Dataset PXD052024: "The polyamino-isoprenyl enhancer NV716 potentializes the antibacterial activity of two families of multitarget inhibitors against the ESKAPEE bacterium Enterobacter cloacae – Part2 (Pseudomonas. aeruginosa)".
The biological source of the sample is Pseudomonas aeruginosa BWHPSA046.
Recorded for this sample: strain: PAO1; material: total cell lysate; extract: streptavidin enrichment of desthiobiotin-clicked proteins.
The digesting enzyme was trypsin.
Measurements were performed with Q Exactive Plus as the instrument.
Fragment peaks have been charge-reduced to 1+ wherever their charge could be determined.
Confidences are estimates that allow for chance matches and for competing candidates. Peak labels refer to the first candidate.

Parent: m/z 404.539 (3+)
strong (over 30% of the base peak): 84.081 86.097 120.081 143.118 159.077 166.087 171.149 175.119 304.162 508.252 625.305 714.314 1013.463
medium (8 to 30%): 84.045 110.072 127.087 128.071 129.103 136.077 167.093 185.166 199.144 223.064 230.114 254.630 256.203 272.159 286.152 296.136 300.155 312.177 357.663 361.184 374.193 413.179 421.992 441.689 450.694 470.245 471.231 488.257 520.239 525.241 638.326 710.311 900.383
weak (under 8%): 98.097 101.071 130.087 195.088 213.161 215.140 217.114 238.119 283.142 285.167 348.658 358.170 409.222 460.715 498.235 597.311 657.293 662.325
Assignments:
175.119 y1
304.162 y2
520.239 y4
657.293 y5
714.314 y6
357.663 y6++
900.383 y7
450.694 y7++
1013.463 y8
199.144 b2
286.152 y2-H2O
348.658 y6-H2O++
441.689 y7-H2O++
498.235 y8-H2O++
171.149 a2
167.093 internal GH-CO
185.166 internal VL-CO
195.088 internal GH
213.161 internal VL
272.159 internal LE(cam)-CO
296.136 internal GHT
300.155 internal LE(cam)
84.045 imm. E-H2O
86.097 imm. L/I
110.072 imm. H
Possible sequences:
1) VVLE(cam)GHTDER 75%